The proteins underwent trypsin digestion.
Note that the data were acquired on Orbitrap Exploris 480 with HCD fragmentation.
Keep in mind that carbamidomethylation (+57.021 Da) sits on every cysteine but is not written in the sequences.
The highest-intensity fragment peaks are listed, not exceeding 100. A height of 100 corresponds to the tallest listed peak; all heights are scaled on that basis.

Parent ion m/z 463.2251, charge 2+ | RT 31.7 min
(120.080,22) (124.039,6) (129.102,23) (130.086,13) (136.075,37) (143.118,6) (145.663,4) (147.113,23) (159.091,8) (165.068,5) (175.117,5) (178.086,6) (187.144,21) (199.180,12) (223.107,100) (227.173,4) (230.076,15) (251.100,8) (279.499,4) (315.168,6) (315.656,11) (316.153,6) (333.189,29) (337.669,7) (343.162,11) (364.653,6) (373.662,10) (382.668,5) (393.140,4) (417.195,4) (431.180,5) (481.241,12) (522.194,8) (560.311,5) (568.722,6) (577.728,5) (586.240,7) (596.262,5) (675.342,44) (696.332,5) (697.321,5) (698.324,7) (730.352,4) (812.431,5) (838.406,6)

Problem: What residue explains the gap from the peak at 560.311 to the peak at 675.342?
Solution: With a residue mass of 115.027, aspartate (D) matches the gap of 115.031.

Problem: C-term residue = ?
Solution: Lysine, K.

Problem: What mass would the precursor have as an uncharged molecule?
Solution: The expression (m/z − 1.00728) × 2 evaluates to 924.436 Da.

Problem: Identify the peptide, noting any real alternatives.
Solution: SYDNIWK
Conf.: 98%

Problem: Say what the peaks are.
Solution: 223.107: a2, 675.342: y5, 136.075: Y immonium, 333.189: y2, 129.102: y1-H2O, 147.113: y1, 230.076: DN internal, 130.086: y1-NH3, 343.162: DNI internal, 159.091: W immonium, 251.100: b2, 838.406: y6, 560.311: y4, 393.140: YDN internal